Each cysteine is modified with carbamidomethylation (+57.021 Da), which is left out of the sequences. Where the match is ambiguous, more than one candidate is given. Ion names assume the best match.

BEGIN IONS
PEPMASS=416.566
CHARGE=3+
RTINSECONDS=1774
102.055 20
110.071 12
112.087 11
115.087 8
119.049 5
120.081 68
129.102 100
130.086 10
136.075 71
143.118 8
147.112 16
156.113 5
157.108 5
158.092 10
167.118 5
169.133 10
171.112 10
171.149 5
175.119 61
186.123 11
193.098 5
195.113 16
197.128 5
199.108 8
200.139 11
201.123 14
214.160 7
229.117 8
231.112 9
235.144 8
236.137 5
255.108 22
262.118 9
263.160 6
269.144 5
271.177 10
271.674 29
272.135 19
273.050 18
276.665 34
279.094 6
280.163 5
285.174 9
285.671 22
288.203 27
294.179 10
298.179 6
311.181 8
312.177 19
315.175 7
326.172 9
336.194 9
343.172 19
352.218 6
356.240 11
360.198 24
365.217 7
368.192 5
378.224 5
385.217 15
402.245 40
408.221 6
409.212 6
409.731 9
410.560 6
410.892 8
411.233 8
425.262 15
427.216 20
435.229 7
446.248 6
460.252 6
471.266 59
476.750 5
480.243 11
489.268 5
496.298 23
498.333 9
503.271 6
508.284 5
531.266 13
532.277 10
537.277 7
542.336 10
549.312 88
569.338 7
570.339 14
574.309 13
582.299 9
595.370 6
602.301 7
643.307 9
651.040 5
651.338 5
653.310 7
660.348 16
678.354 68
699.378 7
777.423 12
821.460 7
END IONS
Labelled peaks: {"175.119": "y1+ +R", "288.203": "y2+ +I", "402.245": "y3+ +N", "549.312": "y4+ +F", "678.354": "y5+ +E", "777.423": "y6+ +V", "378.224": "y9+++ +RAK", "272.135": "b2+ +DR", "343.172": "b3+ +A", "471.266": "b4+ +K", "236.137": "b4++", "570.339": "b5+ +V", "285.671": "b5++", "699.378": "b6+ +E", "157.108": "y1-H2O+", "158.092": "y1-NH3+", "271.177": "y2-NH3+", "385.217": "y3-NH3+", "660.348": "y5-H2O+", "255.108": "b2-NH3+", "276.665": "b5-H2O++", "315.175": "a3+", "542.336": "a5+", "410.560": "prec-H2O+++", "410.892": "prec-NH3+++", "200.139": "AK internal", "201.123": "VE-CO internal", "229.117": "VE internal", "262.118": "FN internal", "356.240": "RAK internal", "102.055": "Imm-E", "112.087": "Imm-R-NH3", "120.081": "Imm-F"}
Proposed peptide: DRAKVEFNIR
Chance of being right: 99%
Modified residues: none
Theoretical neutral mass: 1246.6782 Da
Matched intensity: 49%
Bonds covered: 9 of 9
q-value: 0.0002
Source protein: SERPINE1 mRNA-binding protein 1 (SERBP1, Q8NC51)
Residues: 300-309
Protein's organism: Homo sapiens

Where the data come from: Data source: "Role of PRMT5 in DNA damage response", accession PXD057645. Biological source: Homo sapiens. Enzyme: trypsin. Fragmentation was carried out by HCD, with Orbitrap Exploris 240 as the instrument.